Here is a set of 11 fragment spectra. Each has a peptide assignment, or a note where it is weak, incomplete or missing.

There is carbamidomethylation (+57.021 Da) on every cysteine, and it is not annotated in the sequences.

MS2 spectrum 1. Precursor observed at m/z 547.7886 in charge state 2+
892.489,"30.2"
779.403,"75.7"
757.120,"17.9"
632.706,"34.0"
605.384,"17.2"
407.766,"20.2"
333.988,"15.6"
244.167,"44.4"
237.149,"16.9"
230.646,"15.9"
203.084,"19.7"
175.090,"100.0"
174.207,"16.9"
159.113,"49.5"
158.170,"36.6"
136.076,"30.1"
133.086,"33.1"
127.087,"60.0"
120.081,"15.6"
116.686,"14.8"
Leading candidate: AMLSYVWPK (very likely)
Annotation: a2 = 175.090, y6 = 779.403, y2 = 244.167, y7 = 892.489, imm Y = 136.076, b2 = 203.084

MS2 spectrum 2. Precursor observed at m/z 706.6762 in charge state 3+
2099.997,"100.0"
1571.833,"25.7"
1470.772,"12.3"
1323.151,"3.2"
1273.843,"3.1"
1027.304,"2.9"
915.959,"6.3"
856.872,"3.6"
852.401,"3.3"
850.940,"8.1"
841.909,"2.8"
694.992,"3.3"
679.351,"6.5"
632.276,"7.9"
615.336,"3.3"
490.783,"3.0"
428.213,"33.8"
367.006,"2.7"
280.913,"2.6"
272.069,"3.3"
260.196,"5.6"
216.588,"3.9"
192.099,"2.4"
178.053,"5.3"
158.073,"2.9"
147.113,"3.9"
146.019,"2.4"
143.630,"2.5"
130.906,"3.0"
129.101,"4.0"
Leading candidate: QCEETIEQLRAENQELK (very likely)
Annotation: y13 = 1571.833, y12 = 1470.772, y14++ = 850.940, y11++ = 679.351, y2 = 260.196, y1-H2O = 129.101, y1 = 147.113, b14-NH3++ = 856.872, b2-NH3 = 272.069

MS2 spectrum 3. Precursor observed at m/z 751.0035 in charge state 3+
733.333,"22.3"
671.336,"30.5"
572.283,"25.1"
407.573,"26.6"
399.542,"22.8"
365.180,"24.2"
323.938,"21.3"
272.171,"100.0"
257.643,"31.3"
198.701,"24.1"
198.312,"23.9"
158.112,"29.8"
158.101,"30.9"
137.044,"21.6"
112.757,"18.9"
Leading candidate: ELLMNADVICCTCVGAGDPR (toss-up)
Annotation: y2 = 272.171, y7 = 671.336, y6 = 572.283

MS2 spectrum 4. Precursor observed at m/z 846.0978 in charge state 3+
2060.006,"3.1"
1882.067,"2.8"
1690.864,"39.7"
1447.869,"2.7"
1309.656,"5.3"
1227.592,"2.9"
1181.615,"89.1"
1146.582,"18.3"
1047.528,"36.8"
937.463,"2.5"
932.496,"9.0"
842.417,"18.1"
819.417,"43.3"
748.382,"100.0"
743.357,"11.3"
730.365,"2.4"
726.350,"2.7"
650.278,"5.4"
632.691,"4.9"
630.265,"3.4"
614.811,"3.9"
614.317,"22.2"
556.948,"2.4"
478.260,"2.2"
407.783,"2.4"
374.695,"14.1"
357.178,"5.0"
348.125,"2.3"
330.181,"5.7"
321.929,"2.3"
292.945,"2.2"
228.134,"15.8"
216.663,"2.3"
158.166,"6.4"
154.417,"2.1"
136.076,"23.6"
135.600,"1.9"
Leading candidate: VQETGDIVISNAYVDLAPTSGTSAK (very likely)
Annotation: y8 = 748.382, y9 = 819.417, y11 = 1047.528, imm Y = 136.076, y12 = 1146.582, b8 = 842.417, b2 = 228.134, y8++ = 374.695, b7 = 743.357, y10 = 932.496, y13 = 1309.656, b3 = 357.178, b6 = 630.265, y8-H2O = 730.365

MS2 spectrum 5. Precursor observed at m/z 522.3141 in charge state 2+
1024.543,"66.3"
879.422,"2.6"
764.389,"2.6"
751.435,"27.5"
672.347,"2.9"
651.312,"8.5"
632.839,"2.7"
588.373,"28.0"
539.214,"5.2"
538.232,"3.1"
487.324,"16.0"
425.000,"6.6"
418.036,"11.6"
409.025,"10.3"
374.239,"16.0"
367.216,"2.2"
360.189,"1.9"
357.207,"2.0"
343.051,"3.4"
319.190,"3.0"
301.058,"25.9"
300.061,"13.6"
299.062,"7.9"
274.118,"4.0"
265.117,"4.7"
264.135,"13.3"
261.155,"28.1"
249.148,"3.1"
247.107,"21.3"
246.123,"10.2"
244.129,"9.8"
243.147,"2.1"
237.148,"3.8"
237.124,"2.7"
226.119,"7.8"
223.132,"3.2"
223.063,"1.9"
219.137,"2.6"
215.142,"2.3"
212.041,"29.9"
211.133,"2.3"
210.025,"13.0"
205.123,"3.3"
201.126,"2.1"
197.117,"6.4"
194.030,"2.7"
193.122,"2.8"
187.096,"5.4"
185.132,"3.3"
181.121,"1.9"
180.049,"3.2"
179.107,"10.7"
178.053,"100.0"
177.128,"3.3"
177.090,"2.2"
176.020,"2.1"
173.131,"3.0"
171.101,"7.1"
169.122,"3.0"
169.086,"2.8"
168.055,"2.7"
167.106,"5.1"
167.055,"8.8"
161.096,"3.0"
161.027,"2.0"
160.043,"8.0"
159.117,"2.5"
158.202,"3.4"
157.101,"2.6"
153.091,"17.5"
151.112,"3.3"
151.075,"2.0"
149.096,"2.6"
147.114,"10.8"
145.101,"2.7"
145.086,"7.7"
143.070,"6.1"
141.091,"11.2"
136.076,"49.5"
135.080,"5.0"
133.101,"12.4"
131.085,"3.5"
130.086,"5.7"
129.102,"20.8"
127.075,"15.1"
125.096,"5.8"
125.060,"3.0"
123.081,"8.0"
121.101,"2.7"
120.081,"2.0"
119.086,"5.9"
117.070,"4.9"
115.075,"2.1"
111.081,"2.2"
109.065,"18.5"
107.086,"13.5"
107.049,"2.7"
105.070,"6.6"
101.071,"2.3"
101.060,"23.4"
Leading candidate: KNQVSILNK (very likely)
Annotation: y2 = 261.155, y1-H2O = 129.102, y4 = 487.324, y3 = 374.239, y1 = 147.114, y2-NH3 = 244.129, b2-NH3 = 226.119, y1-NH3 = 130.086, imm Q = 101.071, b2 = 243.147

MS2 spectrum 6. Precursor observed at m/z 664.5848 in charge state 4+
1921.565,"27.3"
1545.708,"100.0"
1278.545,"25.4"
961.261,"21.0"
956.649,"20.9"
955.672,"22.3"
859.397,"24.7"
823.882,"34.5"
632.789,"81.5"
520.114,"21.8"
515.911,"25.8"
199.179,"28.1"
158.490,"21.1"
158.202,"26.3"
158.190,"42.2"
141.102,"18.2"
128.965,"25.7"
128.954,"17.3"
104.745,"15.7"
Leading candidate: IIEEAPATIATPAVFEHMEQCAVK (toss-up)
Annotation: y13 = 1545.708, y14++ = 823.882, a2 = 199.179, y13+++ = 515.911, y10 = 1278.545, y15++ = 859.397

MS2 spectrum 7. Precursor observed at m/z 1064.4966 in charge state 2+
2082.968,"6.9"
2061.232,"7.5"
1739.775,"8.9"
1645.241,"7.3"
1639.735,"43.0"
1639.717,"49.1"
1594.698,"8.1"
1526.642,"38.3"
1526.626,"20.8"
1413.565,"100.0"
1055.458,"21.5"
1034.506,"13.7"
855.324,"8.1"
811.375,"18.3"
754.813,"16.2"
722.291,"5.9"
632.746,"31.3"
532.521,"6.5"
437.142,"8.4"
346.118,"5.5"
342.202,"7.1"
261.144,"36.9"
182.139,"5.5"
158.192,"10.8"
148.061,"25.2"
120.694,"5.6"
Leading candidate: SVHCQAGDTVGEGDLLVELE (very likely)
Annotation: b14 = 1413.565, b16 = 1639.735, b15 = 1526.642, y2 = 261.144, y1 = 148.061, b10 = 1055.458, b16-H2O++ = 811.375, b15-H2O++ = 754.813, internal DLL = 342.202

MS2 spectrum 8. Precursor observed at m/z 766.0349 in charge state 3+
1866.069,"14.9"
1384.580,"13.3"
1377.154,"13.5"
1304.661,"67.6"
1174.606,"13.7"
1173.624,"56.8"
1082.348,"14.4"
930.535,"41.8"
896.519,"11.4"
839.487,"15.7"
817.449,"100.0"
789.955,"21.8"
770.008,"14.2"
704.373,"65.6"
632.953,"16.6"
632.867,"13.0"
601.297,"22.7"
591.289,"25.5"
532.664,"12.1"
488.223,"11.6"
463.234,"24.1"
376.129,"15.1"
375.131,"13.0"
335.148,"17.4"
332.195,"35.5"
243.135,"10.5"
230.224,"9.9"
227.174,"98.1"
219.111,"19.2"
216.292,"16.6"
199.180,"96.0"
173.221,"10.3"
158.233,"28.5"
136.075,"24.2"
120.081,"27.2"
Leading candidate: AFLEPLGLAYTGPDNSSIDCR (toss-up)
Annotation: b3 = 332.195, imm F = 120.081, imm Y = 136.075, b2 = 219.111, y2 = 335.148, y12 = 1384.580

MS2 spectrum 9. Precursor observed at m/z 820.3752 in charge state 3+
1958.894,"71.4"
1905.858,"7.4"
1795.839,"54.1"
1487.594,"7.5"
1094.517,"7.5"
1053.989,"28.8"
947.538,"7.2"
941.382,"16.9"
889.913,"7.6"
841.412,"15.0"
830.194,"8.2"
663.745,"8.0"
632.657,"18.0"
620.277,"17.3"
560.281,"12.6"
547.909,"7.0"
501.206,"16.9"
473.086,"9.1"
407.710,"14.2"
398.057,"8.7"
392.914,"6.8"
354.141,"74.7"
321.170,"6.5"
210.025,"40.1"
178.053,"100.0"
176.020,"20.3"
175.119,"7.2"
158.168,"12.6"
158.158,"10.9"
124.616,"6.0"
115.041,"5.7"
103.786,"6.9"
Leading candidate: (-17.03)-QNQFYDTQVIKQENESGYER (very likely)
Annotation: b3 = 354.141, y16 = 1958.894, y15 = 1795.839, y10++ = 620.277, b4 = 501.206, y15-NH3++ = 889.913, y1 = 175.119

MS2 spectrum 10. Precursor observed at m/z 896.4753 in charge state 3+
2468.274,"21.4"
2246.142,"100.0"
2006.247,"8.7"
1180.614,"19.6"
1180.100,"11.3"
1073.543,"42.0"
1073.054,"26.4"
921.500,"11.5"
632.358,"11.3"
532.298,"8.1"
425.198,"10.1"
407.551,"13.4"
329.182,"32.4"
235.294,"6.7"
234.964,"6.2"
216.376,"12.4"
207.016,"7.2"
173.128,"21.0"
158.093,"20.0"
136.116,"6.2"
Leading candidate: TVQLTSSELESTLETLKAENQPIR (toss-up)
Annotation: y20 = 2246.142, b3 = 329.182, y19++ = 1073.054, a2 = 173.128, y1-NH3 = 158.093, y16++ = 921.500

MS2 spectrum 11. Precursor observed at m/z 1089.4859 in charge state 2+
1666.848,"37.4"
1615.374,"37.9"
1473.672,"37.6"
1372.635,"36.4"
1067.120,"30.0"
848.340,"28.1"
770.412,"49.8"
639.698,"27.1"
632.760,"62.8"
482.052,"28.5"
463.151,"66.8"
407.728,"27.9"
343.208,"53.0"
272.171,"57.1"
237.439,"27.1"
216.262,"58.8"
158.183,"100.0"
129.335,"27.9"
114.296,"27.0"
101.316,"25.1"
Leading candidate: MDTDLETMDLDQGGEALAPR (very likely)
Annotation: b4 = 463.151, y2 = 272.171, y3 = 343.208, y8 = 770.412, y14 = 1473.672, y13 = 1372.635

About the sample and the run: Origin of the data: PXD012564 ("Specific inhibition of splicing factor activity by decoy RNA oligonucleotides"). Sampled organism(s): Homo sapiens. Decoy RNA oligonucleotides made of tandem repeats of a splicing factor binding motif were designed to bind and inhibit RBFOX1/2, PTBP1 and SRSF1. Biotinylated decoys or a scrambled control oligonucleotide were used to pull down proteins from HEK293 nuclear extracts, in triplicate, and the bound proteins were identified by label-free proteomics. Protease: trypsin. MS used: Q Exactive. Note that fragments of known charge are reported as if singly charged.